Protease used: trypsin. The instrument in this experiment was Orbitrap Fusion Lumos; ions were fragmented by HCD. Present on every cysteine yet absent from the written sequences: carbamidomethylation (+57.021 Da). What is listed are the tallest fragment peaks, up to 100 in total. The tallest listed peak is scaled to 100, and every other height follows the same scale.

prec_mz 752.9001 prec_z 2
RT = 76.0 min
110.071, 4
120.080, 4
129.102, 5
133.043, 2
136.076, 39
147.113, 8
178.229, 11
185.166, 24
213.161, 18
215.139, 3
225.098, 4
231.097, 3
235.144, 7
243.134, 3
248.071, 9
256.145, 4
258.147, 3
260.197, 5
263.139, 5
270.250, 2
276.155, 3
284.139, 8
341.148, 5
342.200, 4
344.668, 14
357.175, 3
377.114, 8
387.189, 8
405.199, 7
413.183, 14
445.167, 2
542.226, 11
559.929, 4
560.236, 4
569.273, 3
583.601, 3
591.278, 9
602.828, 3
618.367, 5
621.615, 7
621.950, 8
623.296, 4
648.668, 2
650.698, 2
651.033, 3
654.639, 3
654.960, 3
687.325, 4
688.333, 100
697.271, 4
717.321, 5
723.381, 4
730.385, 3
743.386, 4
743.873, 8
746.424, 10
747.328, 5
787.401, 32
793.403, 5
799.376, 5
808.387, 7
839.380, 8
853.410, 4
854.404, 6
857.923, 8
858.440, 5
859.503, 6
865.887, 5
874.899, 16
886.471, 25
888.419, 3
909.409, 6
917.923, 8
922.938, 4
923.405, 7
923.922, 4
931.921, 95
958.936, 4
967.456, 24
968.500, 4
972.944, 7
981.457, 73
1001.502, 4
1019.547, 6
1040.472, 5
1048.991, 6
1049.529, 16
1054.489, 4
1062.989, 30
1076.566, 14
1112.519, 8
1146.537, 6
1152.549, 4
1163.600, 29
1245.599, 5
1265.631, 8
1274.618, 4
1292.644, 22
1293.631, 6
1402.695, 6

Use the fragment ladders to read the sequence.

Precursor record: m/z 752.9001 | charge 2+ | neutral mass 1503.786 Da.

The y-ion series, read from the C-terminus, with a start of 19.018 (water plus a proton):
y1 147.113: +128.095 = K
y2 260.197: +113.084 = L/I
y(n) 618.367: +358.170 = a stretch that the mass alone does not identify
y(n) 746.424: +128.057 = Q
y(n) 859.503: +113.079 = L/I
y(n) 1019.547: +160.044 = C(+57.02)
y(n) 1076.566: +57.019 = G
y(n) 1163.600: +87.034 = S
y(n) 1292.644: +129.044 = E
Last y ion to MH+: 212.15 = perhaps L/I + V (order unknown)

b series, N-terminal end first, starting from the mass of a proton (1.007):
b2 213.161: +212.154 = perhaps L/I + V (order unknown)
b3 342.200: +129.039 = E
b(n) 1245.599: +903.399 = a stretch that the mass alone does not identify
(MH+ - H2O) less the final b ion: 241.18 = perhaps K + L/I (order unknown)

That gives [gap 212.154]ESGCLQ[gap 358.170]LK; these steps do not settle the rest. L = Leu or Ile.

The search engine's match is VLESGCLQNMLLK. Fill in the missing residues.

VL accounts for the 212.154 gap (calc. 212.152).
NML accounts for the 358.170 gap (calc. 358.167).
The peptide's calculated mass is 1503.779 Da.

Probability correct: 0.99
Fragment ions: [(129.102, "y(1)-H2O"), (133.043, "imm. C(cam)"), (147.113, "y(1)"), (185.166, "a(2)"), (213.161, "b(2)"), (260.197, "y(2)"), (342.200, "b(3)"), (618.367, "y(5)"), (746.424, "y(6)"), (859.503, "y(7)"), (1019.547, "y(8)"), (1076.566, "y(9)"), (1163.600, "y(10)"), (1245.599, "b(11)"), (1274.618, "y(11)-H2O"), (1292.644, "y(11)")]
Probably co-isolated: SCEINIHGQILHCDANVYVVPWEEK (4+), giving b(2) 248.071, y(2) 276.155, b(3) 377.114, y(3) 405.199, y(4) 591.278, y(5) 688.333, b(6) 717.321, y(6) 787.401, y(7) 886.471, y(8) 1049.529, b(10) 1152.549, b(11) 1265.631, b(12) 1402.695